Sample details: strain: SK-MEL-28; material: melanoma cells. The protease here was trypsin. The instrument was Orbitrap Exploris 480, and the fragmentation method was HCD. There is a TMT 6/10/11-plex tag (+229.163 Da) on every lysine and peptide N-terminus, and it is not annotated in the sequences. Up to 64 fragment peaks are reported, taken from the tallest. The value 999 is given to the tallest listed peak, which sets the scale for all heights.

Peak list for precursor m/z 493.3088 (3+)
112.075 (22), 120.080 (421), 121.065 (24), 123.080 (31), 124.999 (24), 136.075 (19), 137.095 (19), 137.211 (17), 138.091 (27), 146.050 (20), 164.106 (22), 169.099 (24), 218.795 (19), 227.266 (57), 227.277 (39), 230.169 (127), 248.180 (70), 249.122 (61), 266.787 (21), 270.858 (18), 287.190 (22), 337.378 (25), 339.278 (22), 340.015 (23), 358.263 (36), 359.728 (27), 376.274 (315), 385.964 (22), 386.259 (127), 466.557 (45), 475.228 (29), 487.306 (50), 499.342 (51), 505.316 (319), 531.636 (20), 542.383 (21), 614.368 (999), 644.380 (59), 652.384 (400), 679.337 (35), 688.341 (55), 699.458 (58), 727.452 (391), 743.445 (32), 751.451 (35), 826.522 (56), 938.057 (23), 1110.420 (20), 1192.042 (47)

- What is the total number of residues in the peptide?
  Its length is 9 residues.

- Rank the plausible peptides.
  1. GVIDLVFEK (0.99)

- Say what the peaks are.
  614.368 b4 | 120.080 Imm-F | 652.384 y3 | 727.452 b5 | 505.316 y2 | 376.274 y1 | 230.169 whole tag | 386.259 b2 | 699.458 a5 | 826.522 b6 | 499.342 b3 | 487.306 y2-H2O | 358.263 a2 | 751.451 y4 | 287.190 b1

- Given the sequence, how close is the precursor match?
  The m/z calculates to 493.3059, so the error is +6.0 ppm.

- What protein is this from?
  Eukaryotic translation initiation factor 4 gamma 3 (EIF4G3, O43432), residues 790 to 798.

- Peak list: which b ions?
  b1, b2, b3, b4, b5 and b6.